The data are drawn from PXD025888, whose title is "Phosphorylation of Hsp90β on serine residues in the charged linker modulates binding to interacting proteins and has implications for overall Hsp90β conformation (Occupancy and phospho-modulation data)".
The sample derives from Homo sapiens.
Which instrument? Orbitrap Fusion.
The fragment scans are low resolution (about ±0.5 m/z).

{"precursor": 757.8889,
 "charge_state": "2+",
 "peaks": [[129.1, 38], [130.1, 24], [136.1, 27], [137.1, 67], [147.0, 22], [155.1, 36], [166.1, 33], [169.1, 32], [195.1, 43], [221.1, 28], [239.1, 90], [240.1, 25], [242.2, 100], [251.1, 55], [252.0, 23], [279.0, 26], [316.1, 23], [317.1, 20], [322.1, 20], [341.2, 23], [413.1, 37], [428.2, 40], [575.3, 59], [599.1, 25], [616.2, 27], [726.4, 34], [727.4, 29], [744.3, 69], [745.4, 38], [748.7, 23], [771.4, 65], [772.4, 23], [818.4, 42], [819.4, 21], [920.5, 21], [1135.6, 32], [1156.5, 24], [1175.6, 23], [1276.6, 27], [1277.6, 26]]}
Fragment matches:
mz,ion
155.1,y1
242.2,y2
341.2,y3
428.2,y4
575.3,y5
771.4,y7
1175.6,y10
1276.6,y11
239.1,b2
616.2,b5
744.3,b6
137.1,y1-18
221.1,b2-18
322.1,b3-18
726.4,b6-18
1156.5,b10-18
748.7,p-18^2+
745.4,b6 iso1
772.4,y7 iso1
1277.6,y11 iso1
Rank 1: HTTFEQPVFSVSK[+8.0142]
Reliability: 99%
Modifications: a heavy SILAC label on K13
Molecular formula: C63[13C]6H103N15[15N]2O21
Calculated monoisotopic mass: 1513.7656 Da
Precursor error: -1.6 ppm
Matched intensity: 59%
Protein: Dual specificity protein kinase TTK (TTK, P33981)